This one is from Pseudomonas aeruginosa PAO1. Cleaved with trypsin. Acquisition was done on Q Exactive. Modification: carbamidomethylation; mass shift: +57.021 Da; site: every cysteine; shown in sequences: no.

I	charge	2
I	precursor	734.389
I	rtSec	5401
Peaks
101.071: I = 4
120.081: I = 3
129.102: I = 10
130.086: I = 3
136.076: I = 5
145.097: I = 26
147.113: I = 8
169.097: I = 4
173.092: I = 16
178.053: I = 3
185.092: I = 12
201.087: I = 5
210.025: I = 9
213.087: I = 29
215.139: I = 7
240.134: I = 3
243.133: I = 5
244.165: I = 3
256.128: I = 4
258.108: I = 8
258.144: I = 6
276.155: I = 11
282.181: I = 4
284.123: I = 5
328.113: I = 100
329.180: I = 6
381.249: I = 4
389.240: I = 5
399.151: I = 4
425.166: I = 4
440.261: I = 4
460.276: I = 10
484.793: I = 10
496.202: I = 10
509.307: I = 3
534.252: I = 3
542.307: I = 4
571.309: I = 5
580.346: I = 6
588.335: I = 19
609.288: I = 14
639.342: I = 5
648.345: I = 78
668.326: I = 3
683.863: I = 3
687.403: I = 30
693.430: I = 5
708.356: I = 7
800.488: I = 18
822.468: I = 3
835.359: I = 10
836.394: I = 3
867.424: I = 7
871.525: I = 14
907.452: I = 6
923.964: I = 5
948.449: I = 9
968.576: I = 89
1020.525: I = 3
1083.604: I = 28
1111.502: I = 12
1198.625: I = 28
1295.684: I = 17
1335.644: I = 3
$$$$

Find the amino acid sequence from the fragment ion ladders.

The uncharged mass of the precursor at m/z 734.389 (2+) is 1466.763 Da.

y series (read from the C-terminus; start 19.018, water plus a proton):
y1 147.113: +128.095 = K
y2 276.155: +129.042 = E
y3 389.240: +113.085 = L/I
y4 460.276: +71.036 = A
y5 588.335: +128.059 = Q
y6 687.403: +99.068 = V
y7 800.488: +113.085 = L/I
y8 871.525: +71.037 = A
y9 968.576: +97.051 = P
y10 1083.604: +115.028 = D
y11 1198.625: +115.021 = D
y12 1295.684: +97.059 = P
Going from the last y ion to the whole peptide (MH+): 172.09 = a gap that may be A + T (this step gives no order)

Putting the steps together: {172.09}PDDPALVQALEK. This is not a full sequence. Any L could be I.

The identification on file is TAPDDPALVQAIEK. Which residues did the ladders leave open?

TA weighs 172.085, for the gap of 172.09.
Total: 1466.762 Da calculated, 1466.763 Da from the precursor.

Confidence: 0.99
Identified fragments: 101.07 (Imm-Q), 129.10 (y1-H2O), 130.09 (y1-NH3), 145.10 (a2), 147.11 (y1), 169.10 (int(AP)), 173.09 (b2), 185.09 (int(PD-CO)), 213.09 (int(PD)), 215.14 (int(IE-CO)), 243.13 (int(IE)), 258.14 (y2-H2O), 276.16 (y2), 282.18 (int(PAL)), 284.12 (int(APD)), 328.11 (int(PDD)), 381.25 (int(PALV)), 389.24 (y3), 399.15 (int(APDD)), 425.17 (int(PDDP)), 460.28 (y4), 484.79 (y9(2+)), 496.20 (int(PDDPA)), 509.31 (int(PALVQ)), 542.31 (y10(2+)), 571.31 (y5-NH3), 580.35 (int(PALVQA)), 588.34 (y5), 609.29 (int(PDDPAL)), 639.34 (y12-H2O(2+)), 648.35 (y12(2+)), 683.86 (y13(2+)), 687.40 (y6), 800.49 (y7), 871.53 (y8), 968.58 (y9), 1083.60 (y10), 1198.63 (y11), 1295.68 (y12)